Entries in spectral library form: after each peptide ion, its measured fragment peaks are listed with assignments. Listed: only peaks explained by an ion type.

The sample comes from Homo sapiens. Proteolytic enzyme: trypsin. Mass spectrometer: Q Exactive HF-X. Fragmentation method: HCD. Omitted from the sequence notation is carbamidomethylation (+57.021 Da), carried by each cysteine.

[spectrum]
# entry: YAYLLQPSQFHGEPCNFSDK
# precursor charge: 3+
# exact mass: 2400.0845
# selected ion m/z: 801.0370
(136.076,999) = Y immonium
(147.113,99) = y1
(207.113,376) = a2
(235.107,457) = b2
(242.149,106) = internal-LQ
(249.159,214) = internal-YL-28
(277.154,204) = internal-YL
(313.149,67) = internal-QPS
(348.189,166) = internal-AYL
(349.170,95) = y3
(398.171,427) = b3
(460.219,58) = internal-PSQF
(496.235,59) = y4
(511.254,129) = b4
(597.276,91) = internal-PSQFH
(776.834,48) = y13(2+)
(816.344,80) = y14-18(2+)
(816.847,153) = y14-17(2+)
(825.356,721) = y14(2+)
(867.363,311) = y7
(880.376,185) = y15-18(2+)
(880.871,442) = y15-17(2+)
(945.925,142) = y16(2+)
(1053.426,191) = y9
(1083.993,96) = y18(2+)
(1190.488,108) = y10
(1649.673,99) = y14
ID confidence: 0.99

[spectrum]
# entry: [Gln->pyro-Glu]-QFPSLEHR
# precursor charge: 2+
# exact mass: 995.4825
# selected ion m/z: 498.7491
(101.071,105) = Q immonium
(110.072,121) = H immonium
(120.081,178) = F immonium
(157.098,188) = internal-PS-28
(167.082,94) = internal-PS-18
(175.119,479) = y1
(185.092,181) = internal-PS
(231.113,425) = a2
(312.177,432) = y2
(321.170,78) = y5(2+)
(369.698,999) = y6(2+)
(425.184,71) = b4-18
(441.219,324) = y3
(443.193,74) = b4
(554.302,316) = y4
(641.337,739) = y5
(738.385,379) = y6
ID confidence: 0.99